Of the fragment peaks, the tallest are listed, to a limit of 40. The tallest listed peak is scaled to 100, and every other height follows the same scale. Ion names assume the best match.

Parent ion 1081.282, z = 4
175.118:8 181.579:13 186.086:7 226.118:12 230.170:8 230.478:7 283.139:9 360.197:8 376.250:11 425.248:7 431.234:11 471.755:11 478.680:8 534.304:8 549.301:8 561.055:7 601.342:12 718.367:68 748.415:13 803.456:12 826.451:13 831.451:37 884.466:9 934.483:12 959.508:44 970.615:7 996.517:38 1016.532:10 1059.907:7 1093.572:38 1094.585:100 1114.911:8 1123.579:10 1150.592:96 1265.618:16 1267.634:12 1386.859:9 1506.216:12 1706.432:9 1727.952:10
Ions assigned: 1150.59 -> y12+, 718.37 -> b5+, 959.51 -> b7+, 996.52 -> y10+, 1093.57 -> y11+, 831.45 -> b6+, 1265.62 -> y13+, 826.45 -> y8+, 748.42 -> internal EK[+304.2071]GE, 601.34 -> y6+, 226.12 -> internal PQ, 803.46 -> a6+, 431.23 -> y4+, 376.25 -> b1+, 1016.53 -> b8+, 1123.58 -> b18++, 283.14 -> internal GPQ, 360.20 -> y3+, 175.12 -> y1+, 186.09 -> internal QG
Likeliest peptide: [+304.2071]-AGDP[+15.9949]GLQGP[+15.9949]AGAP[+15.9949]GEK[+304.2071]GEP[+15.9949]GDDGPSGLDGPP[+15.9949]GPQGLAGQR [very low, 25%]; alternatively [+304.2071]-AGDP[+15.9949]GLQGPAGAP[+15.9949]GEK[+304.2071]GEP[+15.9949]GDDGP[+15.9949]SGLDGPP[+15.9949]GPQGLAGQR [very low, 5%]
Observed mass: 4321.099 Da

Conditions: The sample was sourced from Mus musculus. Sample details: material: chondrocytes; extract: total protein (unenriched); fraction: 02. Peptides were generated by digestion with trypsin. Acquisition instrument: Orbitrap Fusion Lumos.